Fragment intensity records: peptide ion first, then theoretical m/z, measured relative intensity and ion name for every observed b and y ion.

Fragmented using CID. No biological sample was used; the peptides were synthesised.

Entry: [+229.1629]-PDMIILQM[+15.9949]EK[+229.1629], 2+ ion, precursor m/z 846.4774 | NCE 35
376.28; 29 (y_1),
442.25; 100 (b_2),
503.79; 1 (y_6++),
505.32; 12 (y_2),
573.29; 30 (b_3),
652.35; 12 (y_3),
686.37; 48 (b_4),
780.41; 15 (y_4),
799.46; 54 (b_5),
893.50; 23 (y_5),
912.54; 39 (b_6),
1006.58; 26 (y_6),
1040.60; 27 (b_7),
1119.66; 12 (y_7),
1187.64; 29 (b_8),
1250.70; 41 (y_8),
1316.68; 13 (b_9),
1365.73; 3 (y_9)

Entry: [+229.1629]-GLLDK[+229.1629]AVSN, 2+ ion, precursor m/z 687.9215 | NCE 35
287.19; 4 (b_1),
400.28; 8 (b_2),
493.33; 19 (b_5++),
513.36; 11 (b_3),
528.84; 55 (b_6++),
544.83; 2 (y_8++),
578.38; 100 (b_7++),
621.89; 55 (b_8++),
628.39; 75 (b_4),
747.46; 47 (y_5),
862.48; 7 (y_6),
975.57; 7 (y_7),
985.64; 1 (b_5),
1088.65; 3 (y_8),
1155.75; 2 (b_7)

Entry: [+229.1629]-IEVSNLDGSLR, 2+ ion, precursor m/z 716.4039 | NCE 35
343.25; 12 (b_1),
375.24; 4 (y_3),
431.22; 2 (y_8++),
432.26; 96 (y_4),
472.30; 26 (b_2),
547.28; 3 (y_5),
571.37; 16 (b_3),
658.40; 7 (b_4),
660.37; 2 (y_6),
772.44; 11 (b_5),
774.41; 3 (y_7),
861.44; 14 (y_8),
885.52; 9 (b_6),
960.51; 16 (y_9),
1000.55; 100 (b_7),
1057.57; 6 (b_8),
1089.55; 22 (y_10),
1144.60; 5 (b_9),
1257.69; 5 (b_10)

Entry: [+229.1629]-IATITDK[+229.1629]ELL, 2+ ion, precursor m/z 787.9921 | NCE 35
343.25; 28 (b_1),
414.29; 19 (b_2),
515.34; 19 (b_3),
581.35; 1 (y_8++),
601.38; 26 (b_7++),
616.87; 4 (y_9++),
628.42; 14 (b_4),
665.90; 100 (b_8++),
729.47; 6 (b_5),
731.49; 93 (y_4),
844.50; 50 (b_6),
846.51; 29 (y_5),
947.56; 18 (y_6),
1060.65; 8 (y_7),
1161.69; 10 (y_8),
1232.73; 14 (y_9)

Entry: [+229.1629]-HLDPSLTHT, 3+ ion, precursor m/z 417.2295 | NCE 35
240.66; 2 (b_2++),
298.17; 100 (b_3++),
328.17; 48 (y_6++),
346.70; 1 (b_4++),
358.17; 1 (y_3),
367.23; 11 (b_1),
385.69; 4 (y_7++),
390.22; 2 (b_5++),
471.26; 2 (y_4),
480.31; 4 (b_2),
497.28; 2 (b_7++),
558.29; 3 (y_5),
565.81; 1 (b_8++),
595.34; 26 (b_3),
655.34; 24 (y_6)